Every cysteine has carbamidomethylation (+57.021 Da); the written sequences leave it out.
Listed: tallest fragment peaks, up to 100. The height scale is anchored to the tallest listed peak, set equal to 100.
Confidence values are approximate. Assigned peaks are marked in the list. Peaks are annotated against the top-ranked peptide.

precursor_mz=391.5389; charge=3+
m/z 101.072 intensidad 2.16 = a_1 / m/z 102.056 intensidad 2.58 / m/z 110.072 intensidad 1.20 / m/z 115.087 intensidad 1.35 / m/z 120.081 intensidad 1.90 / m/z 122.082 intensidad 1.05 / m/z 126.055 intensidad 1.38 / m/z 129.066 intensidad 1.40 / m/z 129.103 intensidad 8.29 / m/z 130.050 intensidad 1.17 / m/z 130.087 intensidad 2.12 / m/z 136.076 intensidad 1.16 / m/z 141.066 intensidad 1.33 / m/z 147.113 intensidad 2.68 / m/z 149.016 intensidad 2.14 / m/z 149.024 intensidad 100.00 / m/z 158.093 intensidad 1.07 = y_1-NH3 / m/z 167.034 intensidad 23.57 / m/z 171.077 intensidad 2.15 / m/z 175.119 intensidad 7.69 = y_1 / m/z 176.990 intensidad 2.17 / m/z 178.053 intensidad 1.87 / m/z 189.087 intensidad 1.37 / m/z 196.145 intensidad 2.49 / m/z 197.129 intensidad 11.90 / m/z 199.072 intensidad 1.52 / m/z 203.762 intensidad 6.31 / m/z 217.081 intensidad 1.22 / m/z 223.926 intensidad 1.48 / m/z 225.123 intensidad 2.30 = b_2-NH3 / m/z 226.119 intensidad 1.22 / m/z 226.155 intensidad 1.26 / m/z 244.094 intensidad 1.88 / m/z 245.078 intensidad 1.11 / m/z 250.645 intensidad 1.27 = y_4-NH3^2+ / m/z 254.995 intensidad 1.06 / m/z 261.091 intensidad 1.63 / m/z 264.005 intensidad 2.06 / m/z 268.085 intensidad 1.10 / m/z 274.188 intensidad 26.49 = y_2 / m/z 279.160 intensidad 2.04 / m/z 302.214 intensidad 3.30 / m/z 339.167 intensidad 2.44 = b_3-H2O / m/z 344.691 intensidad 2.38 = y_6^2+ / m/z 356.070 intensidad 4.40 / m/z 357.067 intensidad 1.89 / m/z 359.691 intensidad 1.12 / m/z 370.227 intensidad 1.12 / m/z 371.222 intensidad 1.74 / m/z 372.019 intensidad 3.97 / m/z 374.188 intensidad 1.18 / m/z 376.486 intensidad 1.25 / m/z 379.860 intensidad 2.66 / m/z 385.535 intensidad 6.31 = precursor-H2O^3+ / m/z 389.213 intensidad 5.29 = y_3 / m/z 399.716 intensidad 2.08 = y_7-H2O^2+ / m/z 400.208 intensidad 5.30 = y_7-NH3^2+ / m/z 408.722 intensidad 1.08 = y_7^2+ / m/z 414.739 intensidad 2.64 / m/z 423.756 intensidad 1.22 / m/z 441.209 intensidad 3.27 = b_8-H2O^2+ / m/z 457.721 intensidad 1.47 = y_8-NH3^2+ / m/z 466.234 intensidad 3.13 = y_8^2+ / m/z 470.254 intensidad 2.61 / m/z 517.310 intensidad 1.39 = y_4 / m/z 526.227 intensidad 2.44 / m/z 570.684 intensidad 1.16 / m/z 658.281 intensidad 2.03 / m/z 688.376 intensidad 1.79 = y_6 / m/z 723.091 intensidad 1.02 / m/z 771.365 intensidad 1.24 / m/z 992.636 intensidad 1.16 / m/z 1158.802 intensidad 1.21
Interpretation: QLDQGNKDVR (confidence 0.99)
Chemical formula: C47H81N17O18 | Calculated mass: 1171.5945 Da | Mass error: +0.3 ppm | Cleavages seen: 7 of 9 | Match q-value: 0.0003 | Protein: Spartin (SPART, Q8N0X7) | Protein positions: 371-380 | Measured neutral mass: 1171.595 Da | Order not shown by the fragments: Q1-L2, G5-N6

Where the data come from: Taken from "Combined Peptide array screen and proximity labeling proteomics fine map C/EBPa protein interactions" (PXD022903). organism=Homo sapiens. The study maps protein interactions of the transcription factor C/EBPα in myeloid cells, combining peptide array pulldowns (PRISMA) with BioID proximity labeling. In BioID, NB4 cells expressing doxycycline-inducible C/EBPα fused to the BirA* biotin ligase (isoforms p42, p30, and an arginine-to-leucine mutant of p30) are compared with cells expressing the ligase only or with non-induced cells. Recorded for this sample: strain: NB4; material: cells; extract: neutravidin pulldown of biotinylated proteins; method: BioID, label-free DDA, Q Exactive HF-X. Cleavage enzyme: trypsin. Precursors were fragmented using HCD.